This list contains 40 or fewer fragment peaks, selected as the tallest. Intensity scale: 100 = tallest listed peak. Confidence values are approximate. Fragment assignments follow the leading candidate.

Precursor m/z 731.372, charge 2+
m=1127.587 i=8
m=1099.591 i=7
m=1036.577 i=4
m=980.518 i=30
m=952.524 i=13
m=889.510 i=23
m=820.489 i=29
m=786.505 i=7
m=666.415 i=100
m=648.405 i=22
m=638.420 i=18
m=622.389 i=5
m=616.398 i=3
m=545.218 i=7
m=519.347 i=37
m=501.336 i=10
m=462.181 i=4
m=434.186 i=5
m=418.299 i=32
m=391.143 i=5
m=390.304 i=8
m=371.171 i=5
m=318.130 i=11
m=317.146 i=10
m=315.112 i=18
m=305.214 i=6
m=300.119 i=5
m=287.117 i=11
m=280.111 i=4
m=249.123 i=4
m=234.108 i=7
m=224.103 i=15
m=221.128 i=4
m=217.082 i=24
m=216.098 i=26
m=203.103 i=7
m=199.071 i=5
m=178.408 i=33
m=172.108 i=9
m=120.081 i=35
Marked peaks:
- 120.08: immonium F
- 216.10: y2-H2O
- 217.08: y2-NH3
- 221.13: int TF-CO
- 234.11: y2
- 249.12: int TF
- 305.21: tag ion
- 315.11: int PGC(+57.02)
- 317.15: y3-H2O
- 318.13: y3-NH3
- 390.30: a1
- 418.30: b1
- 462.18: int FPGC(+57.02)
- 501.34: b2-H2O
- 519.35: b2
- 638.42: a3
- 648.41: b3-H2O
- 666.42: b3
- 820.49: b5
- 952.52: a6
- 980.52: b6
- 1099.59: a7
- 1127.59: b7
Interpretation: (+304.21)-ITFPGC(+57.02)FTNT [99%]
Chemical formula: C60[13C]7H101N13[15N]2O19S
Share of listed intensity explained: 75%
From protein: Isopentenyl-diphosphate Delta-isomerase 1 (IDI1, Q13907)
Residues: 75-84
Residues the ladder does not order: P4-G5, N9-T10

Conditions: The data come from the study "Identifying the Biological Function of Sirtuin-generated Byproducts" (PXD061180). The sample comes from Homo sapiens. Experimental condition: strain: HCT116; material: cell lysate; extract: soluble fraction after 48-58 °C heat gradient; multiplexed treatments: water control, O-acetyl-ADP-ribose, ADP-ribose, nicotinamide, NAD, AMP (1 mM each). Proteolysis was carried out with trypsin. Peptides were fragmented with HCD and the spectra were recorded on Orbitrap Fusion Lumos.